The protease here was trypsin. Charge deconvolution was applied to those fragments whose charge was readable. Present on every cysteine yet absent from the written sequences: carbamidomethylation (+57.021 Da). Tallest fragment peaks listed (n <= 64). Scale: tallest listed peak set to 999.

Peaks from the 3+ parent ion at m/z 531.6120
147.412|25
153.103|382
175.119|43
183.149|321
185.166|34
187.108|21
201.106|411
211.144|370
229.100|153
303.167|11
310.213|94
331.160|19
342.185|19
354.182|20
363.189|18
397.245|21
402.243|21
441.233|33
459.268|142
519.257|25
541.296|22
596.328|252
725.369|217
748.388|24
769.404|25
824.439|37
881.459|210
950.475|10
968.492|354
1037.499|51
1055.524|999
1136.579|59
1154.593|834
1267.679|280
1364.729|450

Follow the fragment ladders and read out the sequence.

The 3+ precursor at m/z 531.6120 corresponds to a neutral mass of 1591.814 Da.

y series, reading in from the C-terminus, initial value water plus a proton (19.018):
y1 175.119: +156.101 = R
y3 402.243: +227.124 = a gap that could be A + R, or L/I + N, or Q + V
y4 459.268: +57.025 = G
y5 596.328: +137.060 = H
y6 725.369: +129.041 = E
y7 824.439: +99.070 = V
y8 881.459: +57.020 = G
y9 968.492: +87.033 = S
y10 1055.524: +87.032 = S
y11 1154.593: +99.069 = V
y12 1267.679: +113.086 = L/I
y13 1364.729: +97.050 = P
Delta mass, final y ion to intact peptide (MH+): 228.09 = a gap that could be D + L/I, or E + V, or M + P, or N + N

Combined: {228.09}PLVSSGVEHG{227.124}R. These steps give only the mass of each gap. Read L as L or I.

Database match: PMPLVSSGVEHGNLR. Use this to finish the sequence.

- PM: calculated 228.093, observed 228.09
- NL: calculated 227.127, observed 227.124
The whole peptide comes to 1591.814 Da, against 1591.814 measured.

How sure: secure
Annotation: 175.119 [y1], 183.149 [internal PL-CO], 187.108 [internal VS], 201.106 [a2], 211.144 [internal PL], 229.100 [b2], 310.213 [internal PLV], 331.160 [internal VSSG], 342.185 [internal MPL], 354.182 [y6-H2O^2], 363.189 [y6^2], 397.245 [internal PLVS], 402.243 [y3], 441.233 [y8^2], 459.268 [y4], 519.257 [y10-H2O^2], 541.296 [internal PLVSSG], 596.328 [y5], 725.369 [y6], 748.388 [y14^2], 824.439 [y7], 881.459 [y8], 950.475 [y9-H2O], 968.492 [y9], 1055.524 [y10], 1136.579 [y11-H2O], 1154.593 [y11], 1267.679 [y12], 1364.729 [y13]